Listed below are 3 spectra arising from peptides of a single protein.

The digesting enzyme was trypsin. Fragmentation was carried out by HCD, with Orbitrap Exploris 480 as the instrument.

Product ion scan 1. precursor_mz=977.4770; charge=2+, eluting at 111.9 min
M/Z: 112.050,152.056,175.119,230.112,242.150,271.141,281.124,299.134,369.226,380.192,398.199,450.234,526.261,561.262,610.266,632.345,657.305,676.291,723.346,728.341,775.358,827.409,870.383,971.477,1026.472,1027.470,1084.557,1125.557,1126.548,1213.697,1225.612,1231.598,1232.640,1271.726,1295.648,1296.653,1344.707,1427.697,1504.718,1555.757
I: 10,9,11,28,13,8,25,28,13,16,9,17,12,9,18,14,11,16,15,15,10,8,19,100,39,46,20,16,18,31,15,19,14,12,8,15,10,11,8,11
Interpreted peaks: 175.12 y1; 450.23 b4; 561.26 y4; 610.27 b5; 676.29 y5; 723.35 b6; 775.36 y6; 870.38 b7; 971.48 y8; 1084.56 y9; 1231.60 y10; 1504.72 y12
Leading candidate: [Gln->pyro-Glu]-QPLQC[Carbamidomethyl]IM[Oxidation]IPVVDEEQR 99%

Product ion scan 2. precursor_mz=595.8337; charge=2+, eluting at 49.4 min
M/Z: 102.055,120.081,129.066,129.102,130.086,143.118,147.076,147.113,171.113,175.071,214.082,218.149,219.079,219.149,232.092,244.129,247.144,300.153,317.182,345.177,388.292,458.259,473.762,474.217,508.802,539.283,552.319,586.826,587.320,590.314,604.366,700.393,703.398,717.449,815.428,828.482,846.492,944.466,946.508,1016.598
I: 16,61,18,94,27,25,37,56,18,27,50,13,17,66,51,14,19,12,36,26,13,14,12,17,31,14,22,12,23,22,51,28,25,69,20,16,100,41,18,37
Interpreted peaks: 102.06 E immonium; 129.10 y1-H2O; 130.09 y1-NH3; 143.12 internal-GL-CO; 147.08 a2; 147.11 y1; 171.11 internal-GL; 175.07 b2; 214.08 b3-H2O; 232.09 b3; 244.13 internal-DK; 300.15 internal-GLE; 317.18 a4; 345.18 b4; 388.29 y3; 458.26 internal-ITDK; 474.22 b5; 508.80 y9^2; 552.32 y10^2; 586.83 p-H2O^2; 587.32 p-NH3^2; 604.37 y5; 717.45 y6; 828.48 y7-H2O; 846.49 y7; 1016.60 y9
Leading candidate: SSGLEITDKIK 99%

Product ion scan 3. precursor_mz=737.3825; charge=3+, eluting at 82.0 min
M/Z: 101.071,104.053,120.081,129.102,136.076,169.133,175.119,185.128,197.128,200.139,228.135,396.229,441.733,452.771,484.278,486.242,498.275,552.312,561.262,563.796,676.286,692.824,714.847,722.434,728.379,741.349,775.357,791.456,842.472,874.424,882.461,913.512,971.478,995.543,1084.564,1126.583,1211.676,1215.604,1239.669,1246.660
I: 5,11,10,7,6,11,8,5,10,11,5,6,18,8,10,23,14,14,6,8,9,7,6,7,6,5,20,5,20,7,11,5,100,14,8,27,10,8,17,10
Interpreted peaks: 101.07 Q immonium; 104.05 M immonium; 120.08 b2-NH3^2; 169.13 internal-PV-CO; 175.12 y1; 197.13 internal-PV; 441.73 b7^2; 486.24 y8^2; 498.28 b8^2; 561.26 y4; 563.80 b9^2; 676.29 y5; 722.43 b6; 775.36 y6; 874.42 y7; 882.46 b7; 971.48 y8; 995.54 b8; 1084.56 y9; 1126.58 b9; 1211.68 a10; 1215.60 y10; 1239.67 b10
Leading candidate: VRQPLQC[Carbamidomethyl]IMIPVVDEEQR 99%

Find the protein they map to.
Isoleucine--tRNA ligase (ileS, A0A6N2TT18, Bacteroides intestinalis).

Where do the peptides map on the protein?
VRQPLQCIMIPVVDEEQR (922-939), QPLQCIMIPVVDEEQR (924-939), SSGLEITDKIK (1076-1086).

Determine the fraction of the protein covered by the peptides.
Residue count: 29 covered of 1141 total (3%).